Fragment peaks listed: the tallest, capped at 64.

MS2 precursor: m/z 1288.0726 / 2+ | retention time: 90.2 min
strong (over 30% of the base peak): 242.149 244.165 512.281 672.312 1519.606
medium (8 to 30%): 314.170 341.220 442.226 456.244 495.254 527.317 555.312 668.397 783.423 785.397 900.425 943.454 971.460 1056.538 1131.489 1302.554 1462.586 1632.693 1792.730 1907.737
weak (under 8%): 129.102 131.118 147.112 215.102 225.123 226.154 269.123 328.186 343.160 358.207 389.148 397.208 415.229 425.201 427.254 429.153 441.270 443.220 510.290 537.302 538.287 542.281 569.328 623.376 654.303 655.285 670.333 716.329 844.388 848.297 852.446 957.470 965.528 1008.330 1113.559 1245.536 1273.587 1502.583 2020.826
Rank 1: IQVDVLDC(cam)LGC(cam)GNC(cam)ADIC(cam)PGNPK, near certain
Modified residues: carbamidomethylation on C8, carbamidomethylation on C11, carbamidomethylation on C14 and carbamidomethylation on C18
Molecular formula: C104H171N31O37S4
Error: -1.1 ppm
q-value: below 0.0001
Measured neutral mass: 2574.131 Da
Peak labels: y1-H2O (129.10); y1 (147.11); int. VD (215.10); b2-NH3 (225.12); y2-H2O (226.15); b2 (242.15); y2 (244.17); int. PGN (269.12); int. VDV (314.17); int. DVL (328.19); b3 (341.22); int. QVD (343.16); y3 (358.21); int. LDC(cam) (389.15); y4 (415.23); int. VDVL (427.25); int. C(cam)PGN (429.15); int. QVDV (442.23); b4 (456.24); y5-NH3 (495.25); y5 (512.28); a5 (527.32); b5-H2O (537.30); b5-NH3 (538.29); b5 (555.31); y6-NH3 (655.29); b6 (668.40); y6 (672.31); b7 (783.42); y7 (785.40); y8 (900.43); b8 (943.45); y9 (971.46); b9 (1056.54); b10 (1113.56); y10 (1131.49); y11 (1245.54); b11 (1273.59); y12 (1302.55); y13 (1462.59); y14-NH3 (1502.58); y14 (1519.61); y15 (1632.69); y16 (1792.73); y17 (1907.74); y18 (2020.83)

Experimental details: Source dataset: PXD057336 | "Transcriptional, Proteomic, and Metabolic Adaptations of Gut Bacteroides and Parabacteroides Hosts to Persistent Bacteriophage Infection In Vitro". Protease: trypsin. MS2 spectra: HCD, acquired on Orbitrap Exploris 480.